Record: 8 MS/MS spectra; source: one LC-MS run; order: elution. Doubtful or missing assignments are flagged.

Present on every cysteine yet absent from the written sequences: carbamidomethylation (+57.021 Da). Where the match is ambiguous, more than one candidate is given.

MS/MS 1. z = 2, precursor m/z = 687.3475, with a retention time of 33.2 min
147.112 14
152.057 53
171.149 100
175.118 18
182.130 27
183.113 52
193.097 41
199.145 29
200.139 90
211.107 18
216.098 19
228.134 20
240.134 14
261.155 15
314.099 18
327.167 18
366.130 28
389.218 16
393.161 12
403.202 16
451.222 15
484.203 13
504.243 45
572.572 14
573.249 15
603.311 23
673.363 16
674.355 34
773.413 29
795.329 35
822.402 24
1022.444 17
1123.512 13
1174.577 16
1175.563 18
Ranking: none found

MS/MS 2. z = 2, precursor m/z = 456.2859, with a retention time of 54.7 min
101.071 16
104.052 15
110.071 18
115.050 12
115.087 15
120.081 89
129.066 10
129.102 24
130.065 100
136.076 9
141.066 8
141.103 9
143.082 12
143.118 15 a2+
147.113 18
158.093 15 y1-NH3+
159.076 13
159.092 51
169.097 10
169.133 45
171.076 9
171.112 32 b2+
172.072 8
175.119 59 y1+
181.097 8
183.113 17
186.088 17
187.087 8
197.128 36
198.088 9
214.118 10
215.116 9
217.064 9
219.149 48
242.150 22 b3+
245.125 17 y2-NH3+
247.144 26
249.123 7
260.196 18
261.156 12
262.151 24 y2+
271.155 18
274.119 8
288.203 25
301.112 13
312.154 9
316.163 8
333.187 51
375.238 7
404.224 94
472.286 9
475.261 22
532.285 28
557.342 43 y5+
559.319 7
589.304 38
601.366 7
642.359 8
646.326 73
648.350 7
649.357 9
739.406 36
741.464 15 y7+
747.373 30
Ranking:
1. VAALPVVSR (70%)

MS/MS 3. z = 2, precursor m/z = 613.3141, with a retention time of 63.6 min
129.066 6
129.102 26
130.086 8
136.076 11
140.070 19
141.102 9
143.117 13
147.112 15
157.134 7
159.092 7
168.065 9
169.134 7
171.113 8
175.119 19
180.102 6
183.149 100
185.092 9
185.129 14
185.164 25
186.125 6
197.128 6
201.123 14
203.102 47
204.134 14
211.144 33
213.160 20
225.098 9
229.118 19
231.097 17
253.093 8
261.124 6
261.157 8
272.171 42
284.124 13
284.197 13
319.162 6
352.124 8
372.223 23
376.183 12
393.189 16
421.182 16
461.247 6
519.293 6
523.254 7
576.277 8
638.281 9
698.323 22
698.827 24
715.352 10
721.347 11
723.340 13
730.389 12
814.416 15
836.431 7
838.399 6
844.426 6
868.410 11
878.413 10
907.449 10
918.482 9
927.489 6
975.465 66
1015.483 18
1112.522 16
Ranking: no peptide assigned

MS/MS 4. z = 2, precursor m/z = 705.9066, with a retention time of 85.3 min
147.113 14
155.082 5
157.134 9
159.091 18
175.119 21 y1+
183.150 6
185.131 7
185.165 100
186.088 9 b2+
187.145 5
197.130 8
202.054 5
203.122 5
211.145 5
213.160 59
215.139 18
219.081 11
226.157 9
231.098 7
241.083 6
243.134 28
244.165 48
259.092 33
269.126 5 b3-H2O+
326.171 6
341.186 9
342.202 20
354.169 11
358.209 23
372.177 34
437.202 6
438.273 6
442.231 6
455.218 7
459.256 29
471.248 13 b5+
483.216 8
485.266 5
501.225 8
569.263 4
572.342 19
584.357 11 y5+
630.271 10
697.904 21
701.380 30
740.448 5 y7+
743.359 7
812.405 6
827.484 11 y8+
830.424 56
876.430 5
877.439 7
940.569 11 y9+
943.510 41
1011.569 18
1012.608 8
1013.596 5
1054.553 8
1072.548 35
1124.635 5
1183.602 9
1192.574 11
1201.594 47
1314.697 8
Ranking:
1. GQTLALSGVPAQLR (65%)

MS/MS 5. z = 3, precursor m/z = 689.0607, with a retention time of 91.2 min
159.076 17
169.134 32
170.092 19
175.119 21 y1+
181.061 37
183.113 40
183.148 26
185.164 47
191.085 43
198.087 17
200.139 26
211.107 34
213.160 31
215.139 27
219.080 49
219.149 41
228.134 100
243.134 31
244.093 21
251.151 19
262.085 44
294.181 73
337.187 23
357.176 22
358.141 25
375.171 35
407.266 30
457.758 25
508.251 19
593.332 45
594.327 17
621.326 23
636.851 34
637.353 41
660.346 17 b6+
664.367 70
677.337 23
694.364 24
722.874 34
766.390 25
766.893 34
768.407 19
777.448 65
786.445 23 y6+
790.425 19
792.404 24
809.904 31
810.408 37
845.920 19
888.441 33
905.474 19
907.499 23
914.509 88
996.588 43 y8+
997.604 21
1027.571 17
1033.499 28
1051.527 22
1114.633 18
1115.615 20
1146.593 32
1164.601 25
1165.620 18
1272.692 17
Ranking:
1. KLSETTPLAQPIQQIEIR (45%)

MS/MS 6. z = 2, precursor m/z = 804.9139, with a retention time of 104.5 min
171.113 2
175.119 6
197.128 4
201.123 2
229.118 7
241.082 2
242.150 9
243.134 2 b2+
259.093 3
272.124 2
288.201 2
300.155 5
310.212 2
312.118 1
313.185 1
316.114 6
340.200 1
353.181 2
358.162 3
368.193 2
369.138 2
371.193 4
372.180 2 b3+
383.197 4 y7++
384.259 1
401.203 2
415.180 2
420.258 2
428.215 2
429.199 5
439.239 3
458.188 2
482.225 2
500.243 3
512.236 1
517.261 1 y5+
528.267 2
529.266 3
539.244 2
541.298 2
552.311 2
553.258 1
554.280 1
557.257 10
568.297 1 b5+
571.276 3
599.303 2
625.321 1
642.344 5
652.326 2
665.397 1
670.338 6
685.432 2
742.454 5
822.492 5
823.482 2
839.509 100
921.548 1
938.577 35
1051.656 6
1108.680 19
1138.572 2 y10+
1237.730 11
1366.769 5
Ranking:
1. LEEVPYLTFPEGSK (25%)

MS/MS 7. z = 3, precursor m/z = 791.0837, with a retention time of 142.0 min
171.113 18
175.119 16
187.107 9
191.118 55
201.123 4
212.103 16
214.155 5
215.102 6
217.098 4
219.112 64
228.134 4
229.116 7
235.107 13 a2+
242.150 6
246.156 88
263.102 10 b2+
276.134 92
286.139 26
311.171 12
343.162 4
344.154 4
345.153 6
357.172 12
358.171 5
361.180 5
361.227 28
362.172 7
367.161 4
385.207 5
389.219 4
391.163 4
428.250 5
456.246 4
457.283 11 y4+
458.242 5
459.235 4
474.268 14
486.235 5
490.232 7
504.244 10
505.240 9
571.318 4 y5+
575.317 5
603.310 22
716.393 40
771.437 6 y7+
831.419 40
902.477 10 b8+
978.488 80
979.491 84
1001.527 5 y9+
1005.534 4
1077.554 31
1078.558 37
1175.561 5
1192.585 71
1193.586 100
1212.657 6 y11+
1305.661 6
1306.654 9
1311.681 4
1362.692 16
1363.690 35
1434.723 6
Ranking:
1. DFTPITNLASVPNVMSINPNVK (50%)

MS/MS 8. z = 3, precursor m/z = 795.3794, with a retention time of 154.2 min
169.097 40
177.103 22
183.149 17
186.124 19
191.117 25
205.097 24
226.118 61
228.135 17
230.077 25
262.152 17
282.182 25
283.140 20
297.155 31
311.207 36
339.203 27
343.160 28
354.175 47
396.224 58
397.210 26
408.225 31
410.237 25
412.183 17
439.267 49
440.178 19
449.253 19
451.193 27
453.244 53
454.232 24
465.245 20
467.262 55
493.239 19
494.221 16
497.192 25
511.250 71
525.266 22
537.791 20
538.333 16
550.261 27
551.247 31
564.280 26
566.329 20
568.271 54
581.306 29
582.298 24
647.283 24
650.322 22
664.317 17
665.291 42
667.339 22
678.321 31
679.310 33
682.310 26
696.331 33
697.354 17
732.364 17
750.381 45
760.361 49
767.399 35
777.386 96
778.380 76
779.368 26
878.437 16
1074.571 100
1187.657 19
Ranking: unassigned

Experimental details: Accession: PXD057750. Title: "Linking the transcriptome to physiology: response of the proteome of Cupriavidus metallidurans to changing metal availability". Sample: Cupriavidus metallidurans CH34. Experimental condition: medium: Tris-buffered mineral salt medium with sodium gluconate. The proteins were cleaved with trypsin. MS2 spectra: HCD, acquired on Orbitrap Exploris 480.